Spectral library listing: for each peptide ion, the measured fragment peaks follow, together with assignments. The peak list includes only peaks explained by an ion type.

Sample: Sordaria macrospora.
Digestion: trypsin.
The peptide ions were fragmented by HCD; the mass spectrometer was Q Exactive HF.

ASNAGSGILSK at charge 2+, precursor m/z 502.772
[84.082, 107] [immonium K-NH3]
[86.097, 230] [immonium L/I]
[87.056, 1000] [immonium N]
[129.103, 87] [y1-H2O]
[130.087, 65] [y1-NH3]
[131.082, 372] [a2]
[141.066, 70] [b2-H2O]
[147.113, 267] [y1]
[158.093, 320] [int NA-CO]
[159.077, 281] [b2]
[186.089, 109] [int NA]
[202.083, 250] [int SN]
[216.135, 78] [y2-H2O]
[234.146, 547] [y2]
[255.110, 175] [b3-H2O]
[258.143, 53] [int SGI]
[273.120, 324] [b3]
[315.166, 82] [int GSGI]
[344.156, 63] [b4]
[347.231, 533] [y3]
[460.316, 67] [y4]
[517.335, 114] [y5]
[604.366, 191] [y6]
[661.389, 806] [y7]
[732.431, 350] [y8]
[846.471, 163] [y9]
ID confidence: high

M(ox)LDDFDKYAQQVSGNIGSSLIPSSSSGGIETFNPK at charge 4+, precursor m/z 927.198
[254.114, 45] [int PSS-H2O]
[259.105, 77] [int SGN]
[261.128, 92] [b2]
[272.123, 37] [int PSS]
[358.210, 92] [y3]
[372.188, 37] [int QVSG]
[376.152, 34] [b3]
[606.324, 99] [y5]
[704.330, 48] [y14^2]
[735.365, 152] [y6]
[753.282, 22] [b6]
[848.445, 32] [y7]
[905.477, 50] [y8]
[962.492, 165] [y9]
[1049.517, 93] [y10]
[1084.497, 25] [b20-H2O^2]
[1115.478, 103] [b9]
[1136.548, 85] [y11]
[1223.584, 92] [y12]
[1243.528, 39] [b10]
[1310.609, 79] [y13]
[1371.592, 49] [b11]
[1389.650, 47] [y14-H2O]
[1390.649, 102] [y14-NH3]
[1407.677, 1000] [y14]
[1470.642, 105] [b12]
[1520.749, 28] [y15]
ID confidence: high

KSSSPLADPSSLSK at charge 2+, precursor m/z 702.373
[129.103, 746] [y1-H2O]
[130.086, 54] [y1-NH3]
[147.113, 121] [y1]
[216.133, 76] [b2]
[234.146, 283] [y2]
[372.189, 66] [b4-H2O]
[390.199, 59] [b4]
[397.207, 109] [int PLAD]
[434.261, 92] [y4]
[600.336, 91] [b6]
[618.347, 1000] [y6]
[671.380, 66] [b7]
[733.371, 61] [y7]
[786.407, 402] [b8]
[804.411, 87] [y8]
[1014.549, 460] [y10]
[1101.591, 53] [y11]
[1170.592, 66] [b12]
[1188.598, 90] [y12]
[1275.640, 77] [y13]
ID confidence: high